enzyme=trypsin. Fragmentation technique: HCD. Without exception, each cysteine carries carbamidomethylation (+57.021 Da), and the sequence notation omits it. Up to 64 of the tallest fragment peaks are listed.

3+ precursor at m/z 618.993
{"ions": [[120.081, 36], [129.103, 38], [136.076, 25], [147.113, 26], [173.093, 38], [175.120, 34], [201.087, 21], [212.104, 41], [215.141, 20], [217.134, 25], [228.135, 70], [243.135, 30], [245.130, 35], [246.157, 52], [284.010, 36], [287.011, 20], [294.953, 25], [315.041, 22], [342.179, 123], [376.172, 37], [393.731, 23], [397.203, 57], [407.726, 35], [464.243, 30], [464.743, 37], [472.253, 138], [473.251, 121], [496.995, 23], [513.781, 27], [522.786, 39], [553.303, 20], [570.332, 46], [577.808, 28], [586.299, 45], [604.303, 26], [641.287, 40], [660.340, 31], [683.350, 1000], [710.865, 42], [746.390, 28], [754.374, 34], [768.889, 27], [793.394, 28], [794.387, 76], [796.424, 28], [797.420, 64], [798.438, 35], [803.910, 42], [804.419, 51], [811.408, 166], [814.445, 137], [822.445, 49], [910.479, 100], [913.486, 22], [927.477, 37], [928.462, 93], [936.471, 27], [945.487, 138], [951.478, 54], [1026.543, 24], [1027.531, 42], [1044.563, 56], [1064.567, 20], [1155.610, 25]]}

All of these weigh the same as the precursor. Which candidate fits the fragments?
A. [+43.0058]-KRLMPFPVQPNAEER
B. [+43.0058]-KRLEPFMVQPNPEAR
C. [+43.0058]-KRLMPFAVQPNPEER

B

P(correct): 99%
Fragment ions: 120.08 (immonium F); 173.09 (int. EA-CO); 175.12 (y1); 201.09 (int. EA); 212.10 (int. PN); 215.14 (int. LE-CO); 217.13 (int. PF-CO); 228.14 (int. VQ); 243.14 (int. LE); 245.13 (int. PF); 246.16 (y2); 342.18 (y6 2+); 376.17 (int. PFM); 397.20 (y7-H2O 2+); 407.73 (b6 2+); 464.24 (b7-H2O 2+); 464.74 (b7-NH3 2+); 472.25 (y4); 473.25 (b7 2+); 513.78 (b8-H2O 2+); 522.79 (b8 2+); 553.30 (b4-NH3); 570.33 (b4); 577.81 (b9-H2O 2+); 586.30 (y5); 683.35 (y6); 793.39 (y7-H2O); 794.39 (y7-NH3); 797.42 (b6-NH3); 811.41 (y7); 814.45 (b6); 910.48 (y8); 927.48 (b7-H2O); 928.46 (b7-NH3); 945.49 (b7); 1026.54 (b8-H2O); 1027.53 (b8-NH3); 1044.56 (b8); 1155.61 (b9-NH3)